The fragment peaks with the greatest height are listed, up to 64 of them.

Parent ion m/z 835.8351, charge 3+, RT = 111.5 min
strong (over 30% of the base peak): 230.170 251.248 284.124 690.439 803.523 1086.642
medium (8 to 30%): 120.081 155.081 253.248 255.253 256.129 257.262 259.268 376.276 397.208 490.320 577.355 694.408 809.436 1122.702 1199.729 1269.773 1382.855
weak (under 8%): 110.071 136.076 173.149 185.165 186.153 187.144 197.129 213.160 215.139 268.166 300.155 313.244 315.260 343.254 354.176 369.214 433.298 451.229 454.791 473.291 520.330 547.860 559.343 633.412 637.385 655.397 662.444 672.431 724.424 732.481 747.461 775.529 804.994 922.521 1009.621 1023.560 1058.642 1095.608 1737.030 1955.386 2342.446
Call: (+229.16)-LFSLLPGEIVLATLDGFNK(+229.16) - 0.99
Chemical formula: C113[13C]8H195N23[15N]2O31
Calculated monoisotopic mass: 2504.4660 Da
Mass error: +7.0 ppm
Bond coverage: 13 of 18
Organism: Pisum sativum
Neutral mass: 2504.483 Da
Fragment matches: immonium F = 120.081 | int. PG = 155.081 | int. IV-CO = 185.165 | int. TL-CO = 187.144 | int. TL-H2O = 197.129 | int. IV = 213.160 | int. TL = 215.139 | tag ion = 230.170 | int. LPG = 268.166 | int. PGE = 284.124 | int. GEI = 300.155 | a1 = 315.260 | b1 = 343.254 | y1 = 376.276 | int. LPGE = 397.208 | y2-NH3 = 473.291 | b2 = 490.320 | b3-H2O = 559.343 | b3 = 577.355 | y3 = 637.385 | a4 = 662.444 | b4-H2O = 672.431 | b4 = 690.439 | y4 = 694.408 | a5 = 775.529 | b5 = 803.523 | y5 = 809.436 | y6 = 922.521 | y7 = 1023.560 | a8 = 1058.642 | b8 = 1086.642 | b9 = 1199.729
Probably co-isolated: (+229.16)-SK(+229.16)PHTIFLPQQTDADFILVVLSGK(+229.16)/4 at m/z 836.25, with y2 = 433.298 | y3 = 520.330 | y4 = 633.412 | y5 = 732.481 | b5 = 1009.621 | b6 = 1122.702 | b7 = 1269.773 | b8 = 1382.855

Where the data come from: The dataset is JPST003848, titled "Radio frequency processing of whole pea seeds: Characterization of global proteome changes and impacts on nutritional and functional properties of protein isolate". Sample origin: Lathyrus oleraceus subsp. oleraceus. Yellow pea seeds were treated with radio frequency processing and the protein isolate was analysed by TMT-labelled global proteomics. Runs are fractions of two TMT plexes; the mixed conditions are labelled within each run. Protein cleavage by trypsin. Which instrument? Q Exactive.